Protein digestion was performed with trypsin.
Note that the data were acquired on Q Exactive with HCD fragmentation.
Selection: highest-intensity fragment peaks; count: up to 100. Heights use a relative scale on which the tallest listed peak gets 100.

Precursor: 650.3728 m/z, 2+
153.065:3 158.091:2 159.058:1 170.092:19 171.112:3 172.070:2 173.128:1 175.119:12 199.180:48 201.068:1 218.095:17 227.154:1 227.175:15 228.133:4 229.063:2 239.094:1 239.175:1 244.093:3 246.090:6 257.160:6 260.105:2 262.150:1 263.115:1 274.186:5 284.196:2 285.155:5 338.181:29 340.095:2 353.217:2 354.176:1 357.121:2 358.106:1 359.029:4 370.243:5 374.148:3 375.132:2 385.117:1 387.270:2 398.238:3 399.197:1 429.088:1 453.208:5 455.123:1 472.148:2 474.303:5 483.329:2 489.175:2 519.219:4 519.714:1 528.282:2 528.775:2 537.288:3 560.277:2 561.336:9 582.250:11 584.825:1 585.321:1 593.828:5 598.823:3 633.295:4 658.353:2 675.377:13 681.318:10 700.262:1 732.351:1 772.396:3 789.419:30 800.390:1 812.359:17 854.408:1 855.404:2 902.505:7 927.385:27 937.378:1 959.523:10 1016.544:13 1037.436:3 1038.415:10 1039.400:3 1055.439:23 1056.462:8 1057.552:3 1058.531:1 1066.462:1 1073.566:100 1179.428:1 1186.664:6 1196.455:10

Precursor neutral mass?
1298.731 Da, obtained as 2 × (m/z − 1.00728).

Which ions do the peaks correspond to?
158.091 y1-17, 171.112 internal LG, 172.070 internal GGG, 175.119 y1, 199.180 a2, 227.175 b2, 228.133 internal LN, 257.160 y2-17, 274.186 y2, 284.196 b3, 285.155 internal GLN, 370.243 y3-17, 387.270 y3, 398.238 b5, 399.197 internal GLNN, 474.303 y4, 528.282 y11-18^2, 528.775 y11-17^2, 537.288 y11^2, 561.336 y5, 584.825 y12-18^2, 585.321 y12-17^2, 593.828 y12^2, 658.353 y6-17, 675.377 y6, 772.396 y7-17, 789.419 y7, 902.505 y8, 959.523 y9, 1016.544 y10, 1073.566 y11

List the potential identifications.
LLGGGLNNSSIVR
P(correct): 99%
Likely interfering peptide: NMQDMVEDYR, charge 2, m/z 650.77; its peaks: 246.090 b2, 338.181 y2, 374.148 b3, 453.208 y3, 489.175 b4, 582.250 y4, 681.318 y5, 812.359 y6, 927.385 y7, 1055.439 y8